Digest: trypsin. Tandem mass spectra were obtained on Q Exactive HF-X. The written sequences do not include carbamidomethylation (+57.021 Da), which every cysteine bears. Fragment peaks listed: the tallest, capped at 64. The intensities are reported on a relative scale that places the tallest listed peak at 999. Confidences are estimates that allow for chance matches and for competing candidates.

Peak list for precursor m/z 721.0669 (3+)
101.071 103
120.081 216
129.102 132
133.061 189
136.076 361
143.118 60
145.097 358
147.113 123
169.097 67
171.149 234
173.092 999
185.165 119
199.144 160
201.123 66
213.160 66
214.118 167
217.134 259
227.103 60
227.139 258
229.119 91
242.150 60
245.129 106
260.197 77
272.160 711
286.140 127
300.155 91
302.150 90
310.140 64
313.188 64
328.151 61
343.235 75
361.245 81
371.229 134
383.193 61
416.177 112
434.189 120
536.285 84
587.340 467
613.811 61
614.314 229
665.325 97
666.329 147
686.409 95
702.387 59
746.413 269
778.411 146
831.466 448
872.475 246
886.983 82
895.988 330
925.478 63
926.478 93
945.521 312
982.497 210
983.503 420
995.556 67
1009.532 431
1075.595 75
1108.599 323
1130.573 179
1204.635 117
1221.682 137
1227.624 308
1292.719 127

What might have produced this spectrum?
#1 TAVVEGLAQAIVHGEVPETLK	99%

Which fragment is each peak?
101.071 imm(Q), 129.102 y1-H2O, 145.097 a2, 147.113 y1, 171.149 internal-VV-CO, 173.092 b2, 185.165 internal-IV-CO, 199.144 internal-VV, 201.123 internal-VE-CO, 213.160 internal-IV, 227.103 internal-PE, 229.119 internal-VE, 242.150 internal-GLA, 260.197 y2, 272.160 b3, 286.140 internal-VEG, 300.155 internal-EGL, 310.140 internal-PET-H2O, 313.188 internal-LAQ, 328.151 internal-PET, 343.235 y3-H2O, 361.245 y3, 371.229 b4, 383.193 internal-GEVP, 587.340 y5, 686.409 y6, 702.387 y13-NH3^2, 746.413 y14^2, 831.466 y16^2, 872.475 y8, 886.983 y17-H2O^2, 895.988 y17^2, 945.521 y18^2, 1009.532 y9, 1108.599 y10, 1221.682 y11, 1292.719 y12
Probably mixed in: VNPFGFIETPYR [z=2] - 214.118 b2, 536.285 y4, 665.325 y5, 778.411 y6, 925.478 y7, 982.497 y8